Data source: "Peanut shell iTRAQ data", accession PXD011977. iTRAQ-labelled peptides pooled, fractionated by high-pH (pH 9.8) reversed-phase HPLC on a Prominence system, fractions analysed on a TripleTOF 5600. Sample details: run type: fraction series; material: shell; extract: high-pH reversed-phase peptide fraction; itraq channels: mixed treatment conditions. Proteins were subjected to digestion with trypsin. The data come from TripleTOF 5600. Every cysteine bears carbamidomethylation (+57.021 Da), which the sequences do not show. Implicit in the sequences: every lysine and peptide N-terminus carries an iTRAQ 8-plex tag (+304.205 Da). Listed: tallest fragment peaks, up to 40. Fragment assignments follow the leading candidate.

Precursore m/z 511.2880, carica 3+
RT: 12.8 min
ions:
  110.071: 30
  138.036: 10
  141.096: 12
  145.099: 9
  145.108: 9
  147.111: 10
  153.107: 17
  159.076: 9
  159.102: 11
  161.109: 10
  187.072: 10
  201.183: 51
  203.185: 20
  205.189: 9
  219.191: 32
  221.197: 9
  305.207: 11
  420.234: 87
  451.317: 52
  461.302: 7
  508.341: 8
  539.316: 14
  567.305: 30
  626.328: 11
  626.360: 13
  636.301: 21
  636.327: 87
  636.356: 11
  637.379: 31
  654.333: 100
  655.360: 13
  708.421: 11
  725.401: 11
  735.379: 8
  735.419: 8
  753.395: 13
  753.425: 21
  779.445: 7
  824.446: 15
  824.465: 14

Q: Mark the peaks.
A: 451.317 y(1) +K, 637.379 y(3) +GE, 708.421 y(4) +A, 779.445 y(5) +A, 420.234 b(1) +D, 567.305 b(2) +F, 654.333 b(3) +S, 753.395 b(4) +V, 824.446 b(5) +A, 636.327 b(3)-18, 735.379 b(4)-18, 539.316 a(2), 159.076 internal GE-28, 187.072 internal GE

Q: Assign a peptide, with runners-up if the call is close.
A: DFSVAAGEK
Probability: 99%

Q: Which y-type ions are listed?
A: y1, y3, y4 and y5.

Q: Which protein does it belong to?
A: Plastocyanin (Ahy_A08g037709, A0A445BRM4), residues 89 to 97 (not unique: other genes encoding it, 1).